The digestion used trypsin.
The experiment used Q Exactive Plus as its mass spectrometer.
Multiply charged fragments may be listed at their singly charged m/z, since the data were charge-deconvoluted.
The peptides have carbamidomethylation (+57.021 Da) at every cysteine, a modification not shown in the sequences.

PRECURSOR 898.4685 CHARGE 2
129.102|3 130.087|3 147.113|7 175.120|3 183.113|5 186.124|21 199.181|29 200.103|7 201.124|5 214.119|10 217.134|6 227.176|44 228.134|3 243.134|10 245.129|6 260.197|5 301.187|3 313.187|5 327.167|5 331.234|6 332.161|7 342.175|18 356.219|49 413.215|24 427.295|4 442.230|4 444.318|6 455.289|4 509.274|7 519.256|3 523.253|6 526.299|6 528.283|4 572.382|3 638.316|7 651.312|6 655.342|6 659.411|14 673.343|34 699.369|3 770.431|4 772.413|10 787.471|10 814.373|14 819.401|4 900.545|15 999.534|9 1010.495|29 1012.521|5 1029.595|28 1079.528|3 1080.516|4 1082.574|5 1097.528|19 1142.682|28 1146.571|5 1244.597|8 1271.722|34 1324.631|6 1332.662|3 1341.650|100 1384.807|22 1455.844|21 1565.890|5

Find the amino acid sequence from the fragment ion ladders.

For precursor m/z 898.4685 and charge 2+: neutral mass 1794.922 Da.

y ions: C-terminus first, starting mass water plus a proton (19.018):
y1 147.113: +128.095 = K
y? 523.253: +376.140 = residues not identified by this step
y? 651.312: +128.059 = Q
y? 814.373: +163.061 = Y
y? 1010.495: +196.122 = possibly P + V (order not shown)
y? 1097.528: +87.033 = S
y? 1244.597: +147.069 = F
y? 1341.650: +97.053 = P
From: last y ion; to: whole peptide (MH+); difference: 454.28 = residues not identified by this step

Take a proton (1.007) as the start and read the b series from the N-terminus:
b2 227.176: +226.169 = possibly L/I + L/I
b3 356.219: +129.043 = E
b4 455.289: +99.070 = V

What the steps support is [gap 226.169]EVPFS[gap 196.122]YQ[gap 376.140]K; they leave the rest open.

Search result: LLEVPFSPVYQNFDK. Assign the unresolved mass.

Gap 226.169 -> LL (226.168)
Gap 196.122 -> PV (196.121)
Gap 376.140 -> NFD (376.138)
Peptide mass: 1794.919 Da (calculated).

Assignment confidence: firm
Annotation: y1-H2O+ at 129.102, y1-NH3+ at 130.087, y1+ at 147.113, a2+ at 199.181, internal PF-CO at 217.134, b2+ at 227.176, internal LE at 243.134, internal PF at 245.129, internal PFS at 332.161, b3+ at 356.219, a4+ at 427.295, b4+ at 455.289, y4+ at 523.253, internal PFSPV at 528.283, y5+ at 651.312, y6+ at 814.373, y8+ at 1010.495, y9+ at 1097.528, y10+ at 1244.597, y11-NH3+ at 1324.631, y11+ at 1341.650